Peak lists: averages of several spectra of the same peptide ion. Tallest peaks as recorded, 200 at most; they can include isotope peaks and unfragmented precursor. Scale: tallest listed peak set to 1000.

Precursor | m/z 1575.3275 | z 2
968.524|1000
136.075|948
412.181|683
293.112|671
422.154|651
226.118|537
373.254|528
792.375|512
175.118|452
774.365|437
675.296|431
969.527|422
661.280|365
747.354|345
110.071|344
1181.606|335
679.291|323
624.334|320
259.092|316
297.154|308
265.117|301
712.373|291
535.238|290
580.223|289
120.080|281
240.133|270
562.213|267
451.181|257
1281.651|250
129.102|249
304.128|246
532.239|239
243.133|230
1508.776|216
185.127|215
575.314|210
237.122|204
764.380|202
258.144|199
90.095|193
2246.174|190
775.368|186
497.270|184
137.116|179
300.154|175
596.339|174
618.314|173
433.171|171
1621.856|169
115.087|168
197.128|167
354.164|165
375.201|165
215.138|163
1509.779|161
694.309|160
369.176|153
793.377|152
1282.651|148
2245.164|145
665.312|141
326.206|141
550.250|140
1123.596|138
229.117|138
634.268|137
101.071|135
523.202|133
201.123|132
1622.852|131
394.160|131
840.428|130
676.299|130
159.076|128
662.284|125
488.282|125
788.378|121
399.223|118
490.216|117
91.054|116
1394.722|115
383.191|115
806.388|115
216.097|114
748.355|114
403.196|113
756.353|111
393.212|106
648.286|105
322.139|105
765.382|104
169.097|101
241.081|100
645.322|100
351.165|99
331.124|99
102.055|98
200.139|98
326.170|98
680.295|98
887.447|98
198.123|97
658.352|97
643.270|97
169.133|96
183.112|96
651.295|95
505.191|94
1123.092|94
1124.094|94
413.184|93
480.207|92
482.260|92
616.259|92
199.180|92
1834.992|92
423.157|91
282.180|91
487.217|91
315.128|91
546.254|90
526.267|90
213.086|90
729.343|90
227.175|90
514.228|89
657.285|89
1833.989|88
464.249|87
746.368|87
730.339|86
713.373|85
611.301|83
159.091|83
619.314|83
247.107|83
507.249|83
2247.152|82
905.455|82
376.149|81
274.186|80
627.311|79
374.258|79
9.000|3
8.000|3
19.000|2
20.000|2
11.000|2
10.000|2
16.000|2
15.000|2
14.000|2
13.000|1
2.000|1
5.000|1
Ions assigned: 101.071 -> Q immonium; 102.055 -> E immonium; 110.071 -> H immonium; 129.102 -> a2; 136.075 -> Y immonium; 175.118 -> y1; 240.133 -> b3-H2O; 258.144 -> b3; 274.186 -> y2; 297.154 -> int. PQA; 300.154 -> int. ADL; 304.128 -> int. GTY-H2O; 315.128 -> int. QAD; 322.139 -> int. GTY; 373.254 -> y3; 374.258 -> y3 iso1; 376.149 -> int. TYE-H2O; 394.160 -> int. TYE; 399.223 -> int. ADLV; 403.196 -> b4-H2O; 412.181 -> int. PQAD; 413.184 -> int. PQAD iso1; 422.154 -> int. YEE; 423.157 -> int. YEE iso1; 451.181 -> int. GTYE; 488.282 -> y4; 523.202 -> int. TYEE; 532.239 -> b5-H2O; 535.238 -> int. YEEL; 550.250 -> b5; 575.314 -> y5; 624.334 -> int. PQADLV; 651.295 -> a6; 661.280 -> b6-H2O; 662.284 -> b6-H2O iso1; 679.291 -> b6; 680.295 -> b6 iso1; 712.373 -> y6; 713.373 -> y6 iso1; 764.380 -> a7; 765.382 -> a7 iso1; 774.365 -> b7-H2O; 775.368 -> b7-H2O iso1; 792.375 -> b7; 793.377 -> b7 iso1; 840.428 -> y7; 887.447 -> b8-H2O; 905.455 -> b8; 968.524 -> y8; 969.527 -> y8 iso1; 1123.092 -> y20^2; 1123.596 -> y20^2 iso1; 1124.094 -> y20^2 iso2; 1281.651 -> y11; 1282.651 -> y11 iso1; 1394.722 -> y12; 1508.776 -> y13; 1509.779 -> y13 iso1; 1621.856 -> y14; 1622.852 -> y14 iso1
Likeliest peptide: VGTYEELIPQADLVINLTPDKQHSDVVR
Match confidence: 0.99
Not ruled out: nothing close
Intensity explained: 53% | Bond coverage: 17 of 27

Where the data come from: Derived from Escherichia coli. Precursors were fragmented using HCD.